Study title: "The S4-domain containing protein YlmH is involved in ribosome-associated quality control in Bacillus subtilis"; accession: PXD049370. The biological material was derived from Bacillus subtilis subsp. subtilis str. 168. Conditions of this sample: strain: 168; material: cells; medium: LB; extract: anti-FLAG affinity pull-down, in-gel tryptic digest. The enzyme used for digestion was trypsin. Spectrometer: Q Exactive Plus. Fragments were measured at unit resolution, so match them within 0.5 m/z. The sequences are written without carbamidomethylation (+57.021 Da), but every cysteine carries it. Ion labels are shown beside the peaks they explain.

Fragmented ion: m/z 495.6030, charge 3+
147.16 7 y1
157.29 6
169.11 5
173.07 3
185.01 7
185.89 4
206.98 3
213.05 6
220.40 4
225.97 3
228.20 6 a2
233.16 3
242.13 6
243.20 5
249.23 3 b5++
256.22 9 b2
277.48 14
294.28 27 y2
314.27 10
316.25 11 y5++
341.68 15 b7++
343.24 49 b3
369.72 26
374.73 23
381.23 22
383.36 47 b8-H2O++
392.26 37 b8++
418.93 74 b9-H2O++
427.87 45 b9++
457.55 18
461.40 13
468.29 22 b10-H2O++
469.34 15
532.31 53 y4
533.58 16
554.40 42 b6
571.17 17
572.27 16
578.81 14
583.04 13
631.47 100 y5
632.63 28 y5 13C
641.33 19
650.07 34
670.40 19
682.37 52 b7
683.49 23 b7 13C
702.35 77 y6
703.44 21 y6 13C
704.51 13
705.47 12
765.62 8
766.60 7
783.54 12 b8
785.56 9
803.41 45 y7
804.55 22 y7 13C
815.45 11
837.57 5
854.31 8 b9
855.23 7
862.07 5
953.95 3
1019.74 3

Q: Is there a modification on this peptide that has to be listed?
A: No, there is none to report.

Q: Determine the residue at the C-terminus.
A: K, that is, lysine.

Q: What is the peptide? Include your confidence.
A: RVSPGGQTAVTHFK, near certain

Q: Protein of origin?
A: Uncharacterized RNA pseudouridine synthase YhcT (yhcT, P54604), residues 200 to 213.

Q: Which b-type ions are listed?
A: b2, b3, b5, b6, b7, b8 and b9.

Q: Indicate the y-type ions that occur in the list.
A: y1, y2, y4, y5, y6 and y7.